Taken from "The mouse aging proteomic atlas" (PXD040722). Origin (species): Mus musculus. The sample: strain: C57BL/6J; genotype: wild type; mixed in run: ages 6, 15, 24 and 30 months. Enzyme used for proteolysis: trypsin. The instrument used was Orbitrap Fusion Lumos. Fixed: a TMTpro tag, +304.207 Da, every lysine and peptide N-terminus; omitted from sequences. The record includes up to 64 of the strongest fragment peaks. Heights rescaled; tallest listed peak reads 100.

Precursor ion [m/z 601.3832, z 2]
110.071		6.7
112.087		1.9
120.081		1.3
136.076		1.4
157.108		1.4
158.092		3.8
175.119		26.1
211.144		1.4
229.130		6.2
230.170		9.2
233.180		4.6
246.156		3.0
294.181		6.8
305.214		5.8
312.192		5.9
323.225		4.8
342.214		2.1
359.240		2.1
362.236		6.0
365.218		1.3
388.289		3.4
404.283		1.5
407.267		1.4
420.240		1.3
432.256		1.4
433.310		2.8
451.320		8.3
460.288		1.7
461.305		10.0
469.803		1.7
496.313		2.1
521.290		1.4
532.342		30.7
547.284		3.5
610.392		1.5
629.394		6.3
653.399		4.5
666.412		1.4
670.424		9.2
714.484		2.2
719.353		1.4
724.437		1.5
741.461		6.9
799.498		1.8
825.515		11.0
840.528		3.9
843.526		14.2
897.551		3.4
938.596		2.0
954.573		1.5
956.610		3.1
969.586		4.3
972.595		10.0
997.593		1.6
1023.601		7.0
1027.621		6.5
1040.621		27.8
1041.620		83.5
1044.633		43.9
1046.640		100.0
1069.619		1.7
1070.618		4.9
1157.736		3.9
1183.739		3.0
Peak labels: 112.09: Imm-R-NH3; 157.11: y1-H2O; 158.09: y1-NH3; 175.12: y1; 229.13: y2-NH3; 246.16: y2; 294.18: internal PLT-H2O; 305.21: cleaved tag; 312.19: internal PLT; 342.21: y3-NH3; 359.24: y3; 362.24: b1; 433.31: a2; 460.29: y4; 461.31: b2; 496.31: internal PLTIA; 532.34: b3; 629.39: b4; 653.40: y6-NH3; 670.42: y6; 724.44: y7-NH3; 741.46: y7; 825.52: b6-H2O; 840.53: y8; 843.53: b6; 938.60: b7-H2O; 956.61: b7
Call: GVAPLTIAR [almost certain]
Mods: only the fixed ones; Error: +0.3 ppm; Share of listed intensity explained: 33%; Bonds covered: 8 of 8; Protein: Collagen alpha-3(VI) chain (Col6a3, E9PWQ3); Protein positions: 1360-1368; Protein's organism: Mus musculus; Specificity: one end was not made by the enzyme; Order not shown by the fragments: none